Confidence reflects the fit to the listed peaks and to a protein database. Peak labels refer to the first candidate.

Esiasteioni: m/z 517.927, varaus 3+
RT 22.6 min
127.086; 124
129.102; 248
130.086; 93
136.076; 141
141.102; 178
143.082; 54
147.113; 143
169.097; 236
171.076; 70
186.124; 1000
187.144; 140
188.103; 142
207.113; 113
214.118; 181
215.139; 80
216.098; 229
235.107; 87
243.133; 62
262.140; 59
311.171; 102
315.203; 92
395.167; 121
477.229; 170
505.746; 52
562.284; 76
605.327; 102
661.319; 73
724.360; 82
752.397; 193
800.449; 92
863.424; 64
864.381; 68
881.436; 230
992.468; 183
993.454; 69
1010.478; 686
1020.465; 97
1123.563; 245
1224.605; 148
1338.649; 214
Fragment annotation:
147.113 y1 +K
262.140 y2 +D
477.229 y4 +NT
605.327 y5 +K
752.397 y6 +F
881.436 y7 +E
1010.478 y8 +E
505.746 y8++
1123.563 y9 +I
562.284 y9++
1224.605 y10 +T
1338.649 y11 +N
214.118 b2 +NV
129.102 y1-H2O
130.086 y1-NH3
863.424 y7-H2O
992.468 y8-H2O
993.454 y8-NH3
661.319 y11-NH3++
186.124 a2
187.144 internal TI-CO
188.103 internal NT-CO
215.139 internal TI
216.098 internal NT
243.133 internal IE
Likeliest peptide: NVNTIEEFKNTDK
How sure: 0.99
Other candidates: nothing close
Mods: none; Formula: C66H106N18O25; Theoretical neutral mass: 1550.7577 Da; Precursor neutral mass: 1550.759 Da; Order taken from the database: N1-V2, N10-T11

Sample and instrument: Organism(s): Sordaria macrospora. Recorded for this sample: strain: R19027 (wild type); genotype: wild type; genome: PRJNA391581; material: mycelium; time: 7 days; medium: BMM liquid medium; method: trypsin digestion, pH 8. Proteins were subjected to digestion with trypsin.